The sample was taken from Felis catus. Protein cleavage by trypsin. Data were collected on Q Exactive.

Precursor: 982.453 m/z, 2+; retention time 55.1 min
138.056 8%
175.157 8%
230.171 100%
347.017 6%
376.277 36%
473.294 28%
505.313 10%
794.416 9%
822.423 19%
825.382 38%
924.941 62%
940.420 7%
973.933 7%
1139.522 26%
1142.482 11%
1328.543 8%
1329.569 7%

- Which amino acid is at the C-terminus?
  Lysine (K).

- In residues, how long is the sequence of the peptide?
  12 residues.

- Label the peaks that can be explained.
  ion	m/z
tag ion	230.171
y1	376.277
b2	473.294
y2	505.313
b5	822.423
y4	825.382
y11(2+)	924.941
y5	940.420
prec-NH3(2+)	973.933
b8	1139.522
y7	1142.482
y9	1328.543

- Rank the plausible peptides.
  * DK(tmt)YGEMADC(cam)C(cam)EK(tmt), probability 0.99

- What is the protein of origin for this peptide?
  Albumin (ALB, P49064), residues 106 to 117.

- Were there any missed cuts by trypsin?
  Yes: after K2 (1 in all).

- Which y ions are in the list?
  y1, y2, y4, y5, y7, y9 and y11.

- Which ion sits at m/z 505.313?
  At m/z 505.313: y2, corresponding to the last 2 residues (EK), charge 1+.